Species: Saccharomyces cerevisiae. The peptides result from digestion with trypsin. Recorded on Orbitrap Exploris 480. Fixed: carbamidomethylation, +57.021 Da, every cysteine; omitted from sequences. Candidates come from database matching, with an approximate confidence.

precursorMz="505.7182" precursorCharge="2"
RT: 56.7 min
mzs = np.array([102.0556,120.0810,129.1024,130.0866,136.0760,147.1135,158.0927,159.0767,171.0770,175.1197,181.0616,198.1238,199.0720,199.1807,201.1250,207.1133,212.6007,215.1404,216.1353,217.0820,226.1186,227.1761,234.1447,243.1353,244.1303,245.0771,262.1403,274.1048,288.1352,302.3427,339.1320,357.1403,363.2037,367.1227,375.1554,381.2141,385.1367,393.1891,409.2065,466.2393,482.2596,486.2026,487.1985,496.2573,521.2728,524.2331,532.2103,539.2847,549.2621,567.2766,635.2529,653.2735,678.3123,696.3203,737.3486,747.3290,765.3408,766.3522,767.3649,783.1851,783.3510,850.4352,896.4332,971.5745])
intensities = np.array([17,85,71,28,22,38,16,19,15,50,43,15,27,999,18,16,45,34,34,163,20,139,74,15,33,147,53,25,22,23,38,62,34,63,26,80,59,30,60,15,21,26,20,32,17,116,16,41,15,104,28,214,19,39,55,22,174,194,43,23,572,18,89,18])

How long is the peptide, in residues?
8 residues.

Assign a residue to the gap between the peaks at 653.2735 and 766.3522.
They sit 113.0787 apart, and that matches leucine or isoleucine (L/I) (residue mass 113.0841).

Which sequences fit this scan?
DEIEMSMR
How sure: 99%
Not ruled out: n/a

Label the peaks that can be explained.
102.0556: imm E, 158.0927: y1-NH3, 175.1197: y1, 217.0820: a2, 245.0771: b2, 393.1891: y3, 487.1985: b4, 524.2331: y4, 635.2529: y5-H2O, 653.2735: y5, 766.3522: y6

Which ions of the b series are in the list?
b2 and b4.

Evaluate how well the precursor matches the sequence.
+1.0 ppm, based on a calculated m/z of 505.7177.

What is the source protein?
L-lactate dehydrogenase (cytochrome) (CYB2, P00175), residues 536 to 543.